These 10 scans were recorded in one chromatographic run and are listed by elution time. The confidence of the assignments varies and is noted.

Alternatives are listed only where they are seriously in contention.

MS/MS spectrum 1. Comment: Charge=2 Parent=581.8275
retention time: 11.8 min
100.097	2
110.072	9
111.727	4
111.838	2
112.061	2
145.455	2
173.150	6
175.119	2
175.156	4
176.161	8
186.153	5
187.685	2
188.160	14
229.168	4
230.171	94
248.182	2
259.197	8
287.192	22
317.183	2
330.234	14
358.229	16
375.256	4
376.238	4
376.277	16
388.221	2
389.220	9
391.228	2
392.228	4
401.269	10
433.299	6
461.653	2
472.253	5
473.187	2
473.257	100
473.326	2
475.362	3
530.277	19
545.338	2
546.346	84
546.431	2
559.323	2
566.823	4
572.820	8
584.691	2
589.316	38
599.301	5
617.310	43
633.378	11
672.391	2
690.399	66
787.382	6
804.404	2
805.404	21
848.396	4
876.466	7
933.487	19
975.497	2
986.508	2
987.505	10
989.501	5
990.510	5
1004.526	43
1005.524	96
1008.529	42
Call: [TMT6plex]-GQDAEGK[TMT6plex]
Confidence: 35%
Neutral mass: 1161.640 Da
Peak annotations: whole tag = 230.171; a1 = 259.197; b1 = 287.192; y1 = 376.277; y2 = 433.299; b3 = 530.277; precursor-H2O 2+ = 572.820; y4 = 633.378; b6 = 787.382; y6 = 876.466

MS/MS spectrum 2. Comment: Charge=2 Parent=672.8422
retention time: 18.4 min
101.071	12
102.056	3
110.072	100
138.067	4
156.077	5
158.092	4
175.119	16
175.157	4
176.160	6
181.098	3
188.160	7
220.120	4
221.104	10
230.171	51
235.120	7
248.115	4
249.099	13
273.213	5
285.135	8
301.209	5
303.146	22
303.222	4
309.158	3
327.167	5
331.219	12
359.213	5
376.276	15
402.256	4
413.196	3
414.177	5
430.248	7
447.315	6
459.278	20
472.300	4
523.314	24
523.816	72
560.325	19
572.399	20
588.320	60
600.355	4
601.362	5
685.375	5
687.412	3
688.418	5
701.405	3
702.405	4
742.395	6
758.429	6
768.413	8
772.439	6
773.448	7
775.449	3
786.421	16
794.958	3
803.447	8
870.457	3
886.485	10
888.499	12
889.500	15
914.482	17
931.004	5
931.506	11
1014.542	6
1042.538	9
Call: unknown
Neutral mass: 1343.670 Da

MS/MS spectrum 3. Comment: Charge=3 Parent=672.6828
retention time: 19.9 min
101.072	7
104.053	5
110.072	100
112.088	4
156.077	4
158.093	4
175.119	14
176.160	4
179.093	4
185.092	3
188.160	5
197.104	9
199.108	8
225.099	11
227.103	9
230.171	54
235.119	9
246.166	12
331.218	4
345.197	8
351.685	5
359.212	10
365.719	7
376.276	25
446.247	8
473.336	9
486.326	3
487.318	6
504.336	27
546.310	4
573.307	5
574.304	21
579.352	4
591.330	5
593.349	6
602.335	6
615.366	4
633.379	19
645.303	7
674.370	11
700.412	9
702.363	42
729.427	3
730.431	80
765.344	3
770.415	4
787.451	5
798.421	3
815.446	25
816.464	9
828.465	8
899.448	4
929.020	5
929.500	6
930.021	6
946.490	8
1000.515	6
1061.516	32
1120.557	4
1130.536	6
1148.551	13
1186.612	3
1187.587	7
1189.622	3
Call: no reliable match
Neutral mass: 2015.027 Da

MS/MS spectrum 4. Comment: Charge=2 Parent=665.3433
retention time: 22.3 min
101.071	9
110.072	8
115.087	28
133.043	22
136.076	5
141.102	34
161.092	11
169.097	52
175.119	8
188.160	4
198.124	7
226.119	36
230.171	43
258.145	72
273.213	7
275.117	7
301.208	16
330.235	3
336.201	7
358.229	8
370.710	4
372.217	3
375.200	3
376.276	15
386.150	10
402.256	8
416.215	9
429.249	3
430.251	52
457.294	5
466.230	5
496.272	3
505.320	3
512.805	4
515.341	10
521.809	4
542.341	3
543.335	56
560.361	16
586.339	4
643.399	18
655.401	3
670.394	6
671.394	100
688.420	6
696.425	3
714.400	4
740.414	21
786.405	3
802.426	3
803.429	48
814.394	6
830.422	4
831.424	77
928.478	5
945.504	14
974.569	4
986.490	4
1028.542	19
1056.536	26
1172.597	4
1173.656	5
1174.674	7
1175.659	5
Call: unassigned
Neutral mass: 1328.672 Da

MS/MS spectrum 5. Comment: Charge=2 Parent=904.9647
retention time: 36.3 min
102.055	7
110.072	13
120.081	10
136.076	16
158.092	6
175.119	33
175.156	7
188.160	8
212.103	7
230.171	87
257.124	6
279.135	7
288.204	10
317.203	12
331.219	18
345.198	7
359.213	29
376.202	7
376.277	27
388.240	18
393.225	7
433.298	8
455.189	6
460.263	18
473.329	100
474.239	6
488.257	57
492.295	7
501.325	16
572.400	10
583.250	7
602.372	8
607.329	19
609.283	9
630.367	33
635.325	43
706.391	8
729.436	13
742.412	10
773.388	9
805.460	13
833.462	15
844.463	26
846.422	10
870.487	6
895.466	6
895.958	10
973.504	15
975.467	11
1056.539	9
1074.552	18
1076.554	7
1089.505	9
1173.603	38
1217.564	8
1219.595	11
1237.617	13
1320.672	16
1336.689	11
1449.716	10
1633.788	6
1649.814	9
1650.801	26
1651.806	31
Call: not identified
Neutral mass: 1807.915 Da

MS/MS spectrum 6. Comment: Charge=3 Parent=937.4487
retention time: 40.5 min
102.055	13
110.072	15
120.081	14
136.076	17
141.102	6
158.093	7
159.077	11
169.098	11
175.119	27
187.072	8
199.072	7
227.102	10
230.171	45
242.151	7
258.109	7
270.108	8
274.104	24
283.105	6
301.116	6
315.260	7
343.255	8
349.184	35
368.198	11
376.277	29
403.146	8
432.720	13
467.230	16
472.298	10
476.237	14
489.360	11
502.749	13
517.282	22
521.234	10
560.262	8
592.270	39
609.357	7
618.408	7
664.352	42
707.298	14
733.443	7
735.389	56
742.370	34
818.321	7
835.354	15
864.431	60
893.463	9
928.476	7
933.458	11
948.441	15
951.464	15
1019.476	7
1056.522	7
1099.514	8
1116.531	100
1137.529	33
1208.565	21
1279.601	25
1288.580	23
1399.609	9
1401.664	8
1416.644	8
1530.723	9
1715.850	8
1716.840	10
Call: not identified
Neutral mass: 2809.324 Da

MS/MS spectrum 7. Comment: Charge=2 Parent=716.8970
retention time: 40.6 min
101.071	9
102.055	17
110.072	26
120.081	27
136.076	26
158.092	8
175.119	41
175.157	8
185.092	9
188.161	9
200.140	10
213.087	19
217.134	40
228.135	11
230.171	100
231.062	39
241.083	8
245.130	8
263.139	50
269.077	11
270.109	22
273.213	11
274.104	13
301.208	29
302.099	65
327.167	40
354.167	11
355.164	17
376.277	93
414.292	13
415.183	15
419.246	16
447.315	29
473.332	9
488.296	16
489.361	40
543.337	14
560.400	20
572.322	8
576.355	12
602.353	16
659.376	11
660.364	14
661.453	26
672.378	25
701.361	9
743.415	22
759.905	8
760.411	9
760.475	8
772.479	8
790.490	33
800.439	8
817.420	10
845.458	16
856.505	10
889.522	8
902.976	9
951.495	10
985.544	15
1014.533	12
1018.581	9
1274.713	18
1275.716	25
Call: no peptide assigned
Neutral mass: 1431.779 Da
Part of the spectrum fits: [TMT6plex]-ALEEALEAK[TMT6plex] (2+), giving y1 = 376.277; b2 = 414.292; y2 = 447.315; b3 = 543.337; y3 = 576.355; b4 = 672.378; b5 = 743.415; y5 = 760.475; y6 = 889.522; b7 = 985.544

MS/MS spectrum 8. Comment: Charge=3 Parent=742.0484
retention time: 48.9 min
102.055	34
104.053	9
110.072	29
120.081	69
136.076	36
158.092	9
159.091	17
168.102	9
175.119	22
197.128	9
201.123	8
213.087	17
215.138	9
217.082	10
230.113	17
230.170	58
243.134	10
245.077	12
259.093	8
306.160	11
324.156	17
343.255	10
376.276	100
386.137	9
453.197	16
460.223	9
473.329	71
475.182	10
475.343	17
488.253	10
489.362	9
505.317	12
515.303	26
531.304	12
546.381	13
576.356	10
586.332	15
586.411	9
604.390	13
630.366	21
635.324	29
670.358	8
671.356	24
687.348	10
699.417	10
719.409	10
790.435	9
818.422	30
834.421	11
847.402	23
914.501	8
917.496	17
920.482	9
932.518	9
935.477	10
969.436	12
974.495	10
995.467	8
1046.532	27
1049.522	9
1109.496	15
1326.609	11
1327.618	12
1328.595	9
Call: [TMT6plex]-EEFPDFDEETGILPK[TMT6plex]
Confidence: 75%
Neutral mass: 2223.123 Da
Peak annotations: immonium E = 102.055; immonium F = 120.081; whole tag = 230.170; y1 = 376.276; y2 = 473.329; internal PDFD = 475.182; b2 = 488.253; y3 = 586.411; b3 = 635.324; b5 = 847.402; b7 = 1109.496

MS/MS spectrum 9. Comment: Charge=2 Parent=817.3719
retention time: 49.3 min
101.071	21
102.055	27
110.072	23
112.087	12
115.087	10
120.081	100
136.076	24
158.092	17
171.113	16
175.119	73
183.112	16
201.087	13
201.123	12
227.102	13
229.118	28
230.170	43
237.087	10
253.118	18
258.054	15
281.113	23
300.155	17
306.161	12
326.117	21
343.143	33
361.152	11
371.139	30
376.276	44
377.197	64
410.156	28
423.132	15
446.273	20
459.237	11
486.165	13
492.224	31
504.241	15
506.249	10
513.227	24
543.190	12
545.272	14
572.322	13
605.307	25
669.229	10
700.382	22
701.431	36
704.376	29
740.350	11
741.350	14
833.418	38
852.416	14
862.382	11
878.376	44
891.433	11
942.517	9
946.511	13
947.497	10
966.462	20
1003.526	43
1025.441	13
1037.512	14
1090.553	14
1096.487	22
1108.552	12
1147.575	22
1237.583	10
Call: unassigned
Neutral mass: 1632.729 Da

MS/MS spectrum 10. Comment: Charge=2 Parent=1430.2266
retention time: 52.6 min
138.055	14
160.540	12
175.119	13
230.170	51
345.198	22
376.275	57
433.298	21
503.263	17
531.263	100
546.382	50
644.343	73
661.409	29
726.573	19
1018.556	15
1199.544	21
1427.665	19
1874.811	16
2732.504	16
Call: [TMT6plex]-DGELPVEDDIDLSDVELDDLGK[TMT6plex]
Confidence: 90%
Error: +2.1 ppm
Source protein: Protein disulfide-isomerase A6 (PDIA6, Q15084)
Neutral mass: 2858.439 Da
Peak annotations: whole tag = 230.170; b1 = 345.198; y1 = 376.275; y2 = 433.298; a3 = 503.263; b3 = 531.263; y3 = 546.382; b4 = 644.343; y4 = 661.409; y7 = 1018.556; b9 = 1199.544; b11 = 1427.665

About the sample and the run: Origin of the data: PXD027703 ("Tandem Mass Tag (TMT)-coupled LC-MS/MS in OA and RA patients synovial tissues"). The sample was sourced from Homo sapiens. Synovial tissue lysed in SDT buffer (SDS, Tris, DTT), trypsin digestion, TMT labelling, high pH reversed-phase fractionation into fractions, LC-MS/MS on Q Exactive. Sample details: run type: fraction series; material: synovial tissue; mixed groups: rheumatoid arthritis pools and osteoarthritis pools; extract: high pH reversed-phase peptide fraction. The proteins underwent trypsin digestion. Spectra were acquired by HCD fragmentation; the instrument was Q Exactive.